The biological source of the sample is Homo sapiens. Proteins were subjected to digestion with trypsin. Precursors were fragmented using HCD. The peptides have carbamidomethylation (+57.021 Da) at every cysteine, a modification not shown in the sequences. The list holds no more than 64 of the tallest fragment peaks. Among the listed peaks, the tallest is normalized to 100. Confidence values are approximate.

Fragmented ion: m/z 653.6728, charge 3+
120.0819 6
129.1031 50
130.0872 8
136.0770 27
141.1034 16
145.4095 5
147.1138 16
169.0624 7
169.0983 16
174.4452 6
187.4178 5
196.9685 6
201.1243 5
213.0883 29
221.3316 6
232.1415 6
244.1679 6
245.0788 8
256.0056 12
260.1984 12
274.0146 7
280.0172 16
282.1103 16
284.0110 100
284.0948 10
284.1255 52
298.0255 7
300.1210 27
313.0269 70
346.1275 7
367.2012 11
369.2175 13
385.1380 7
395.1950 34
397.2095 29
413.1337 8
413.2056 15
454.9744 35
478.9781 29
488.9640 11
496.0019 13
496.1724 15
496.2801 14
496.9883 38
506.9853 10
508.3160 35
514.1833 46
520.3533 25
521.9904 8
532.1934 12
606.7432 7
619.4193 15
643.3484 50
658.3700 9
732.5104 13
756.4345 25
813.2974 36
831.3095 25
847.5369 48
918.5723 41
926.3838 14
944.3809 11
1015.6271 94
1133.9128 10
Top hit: EGDETPN(+0.98)SIPADIVFIIK 99%
Modifications: deamidation on N7 | Precursor mass error: +4.1 ppm | Intensity explained: 56% | Bond coverage: 10 of 17 | Protein match: DnaJ homolog subfamily B member 4 (DNAJB4, Q9UDY4) | Location: 219-236 | Protein's organism: Homo sapiens | Neutral mass: 1957.997 Da | Stretches of unproven order: E1-T5, P6-S8, F15-I16
Assignments:
120.0819 6 immonium F
129.1031 50 y1-H2O
130.0872 8 y1-NH3
136.0770 27 unknown
141.1034 16 unknown
145.4095 5 unknown
147.1138 16 y1
169.0624 7 b2-H2O
169.0983 16 unknown
174.4452 6 unknown
187.4178 5 unknown
196.9685 6 unknown
201.1243 5 unknown
213.0883 29 unknown
221.3316 6 unknown
232.1415 6 unknown
244.1679 6 unknown
245.0788 8 unknown
256.0056 12 unknown
260.1984 12 y2
274.0146 7 unknown
280.0172 16 unknown
282.1103 16 internal-PN(+0.98)S-H2O
284.0110 100 unknown
284.0948 10 unknown
284.1255 52 internal-PAD
298.0255 7 unknown
300.1210 27 internal-PN(+0.98)S
313.0269 70 unknown
346.1275 7 internal-DET
367.2012 11 unknown
369.2175 13 internal-SIPA
385.1380 7 unknown
395.1950 34 unknown
397.2095 29 internal-IPAD
413.1337 8 b4-H2O
413.2056 15 internal-PN(+0.98)SI
454.9744 35 unknown
478.9781 29 unknown
488.9640 11 unknown
496.0019 13 unknown
496.1724 15 unknown
496.2801 14 internal-PADIV
496.9883 38 unknown
506.9853 10 unknown
508.3160 35 y9++
514.1833 46 b5-H2O
520.3533 25 y4
521.9904 8 unknown
532.1934 12 b5
606.7432 7 unknown
619.4193 15 y5
643.3484 50 internal-PADIVF
658.3700 9 unknown
732.5104 13 y6
756.4345 25 y14-NH3++
813.2974 36 b8-H2O
831.3095 25 b8
847.5369 48 y7
918.5723 41 y8
926.3838 14 b9-H2O
944.3809 11 b9
1015.6271 94 y9
1133.9128 10 unknown